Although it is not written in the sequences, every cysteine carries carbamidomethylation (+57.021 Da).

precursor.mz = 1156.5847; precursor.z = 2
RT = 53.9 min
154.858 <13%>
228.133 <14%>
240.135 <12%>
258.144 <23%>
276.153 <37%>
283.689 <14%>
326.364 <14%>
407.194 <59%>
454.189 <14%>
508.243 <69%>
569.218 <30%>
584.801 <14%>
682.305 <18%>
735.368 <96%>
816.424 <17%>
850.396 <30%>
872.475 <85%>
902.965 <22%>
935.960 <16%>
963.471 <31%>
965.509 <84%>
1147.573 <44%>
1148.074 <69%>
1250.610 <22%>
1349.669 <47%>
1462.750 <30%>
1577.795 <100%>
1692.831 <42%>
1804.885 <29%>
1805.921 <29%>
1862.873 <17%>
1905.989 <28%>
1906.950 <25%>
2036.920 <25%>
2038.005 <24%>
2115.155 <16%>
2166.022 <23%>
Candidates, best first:
- (pyro)-QGVDADINGLRQVLDNLTMEK (almost certain, 99%)
Modifications: cyclisation to pyroglutamate on the N-terminus
Molecular formula: C97H162N28O35S
Monoisotopic mass: 2311.1478 Da
Precursor error: +3.0 ppm
Backbone bonds with an ion: 12 of 20
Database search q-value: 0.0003
Protein: Keratin, type I cytoskeletal 9 (KRT9, P35527)
Position in protein: 251-271
Interpreted peaks:
* 276.153 = y2
* 407.194 = y3
* 508.243 = y4
* 735.368 = y6
* 850.396 = y7
* 963.471 = y8
* 872.475 = y15++
* 965.509 = y17++
* 454.189 = b5
* 569.218 = b6
* 682.305 = b7
* 1250.610 = b12
* 1349.669 = b13
* 1462.750 = b14
* 1577.795 = b15
* 1804.885 = b17
* 902.965 = b17++
* 1905.989 = b18
* 2166.022 = b20
* 258.144 = y2-H2O
* 240.135 = a3
* 1147.573 = precursor-H2O++
* 1148.074 = precursor-NH3++
* 228.133 = int. IN

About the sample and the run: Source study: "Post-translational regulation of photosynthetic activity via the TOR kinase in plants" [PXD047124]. Sample species: Nicotiana benthamiana. Sample details: material: leaf. Protease used: trypsin. Spectra were acquired by HCD fragmentation; the instrument was Q Exactive.